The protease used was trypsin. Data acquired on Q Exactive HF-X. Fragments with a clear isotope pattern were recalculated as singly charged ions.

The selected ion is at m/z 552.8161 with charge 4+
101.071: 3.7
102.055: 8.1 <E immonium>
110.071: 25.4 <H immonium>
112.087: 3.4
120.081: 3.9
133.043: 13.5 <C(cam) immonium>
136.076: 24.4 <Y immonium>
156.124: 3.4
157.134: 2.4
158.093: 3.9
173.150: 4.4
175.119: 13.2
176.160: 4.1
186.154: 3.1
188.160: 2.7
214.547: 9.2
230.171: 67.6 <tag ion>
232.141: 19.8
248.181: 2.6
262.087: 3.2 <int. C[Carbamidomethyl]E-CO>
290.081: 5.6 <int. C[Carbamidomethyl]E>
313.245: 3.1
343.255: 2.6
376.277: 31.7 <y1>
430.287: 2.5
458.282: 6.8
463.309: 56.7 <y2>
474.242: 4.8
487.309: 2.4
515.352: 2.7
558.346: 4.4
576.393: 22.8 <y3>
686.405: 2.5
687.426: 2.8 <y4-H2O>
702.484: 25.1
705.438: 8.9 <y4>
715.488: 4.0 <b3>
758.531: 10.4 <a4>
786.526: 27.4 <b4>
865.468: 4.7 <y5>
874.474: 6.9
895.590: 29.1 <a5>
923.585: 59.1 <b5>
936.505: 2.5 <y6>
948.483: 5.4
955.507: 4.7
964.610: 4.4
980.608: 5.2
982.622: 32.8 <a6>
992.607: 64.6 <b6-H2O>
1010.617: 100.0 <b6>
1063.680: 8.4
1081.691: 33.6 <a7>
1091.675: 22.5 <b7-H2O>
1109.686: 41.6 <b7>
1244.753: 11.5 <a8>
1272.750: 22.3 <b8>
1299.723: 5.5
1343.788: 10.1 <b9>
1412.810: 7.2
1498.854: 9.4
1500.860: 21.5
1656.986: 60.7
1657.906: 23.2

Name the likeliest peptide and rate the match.
[TMT6plex]-K[TMT6plex]AGAHSVYAC[Carbamidomethyl]ELSK[TMT6plex], 0.99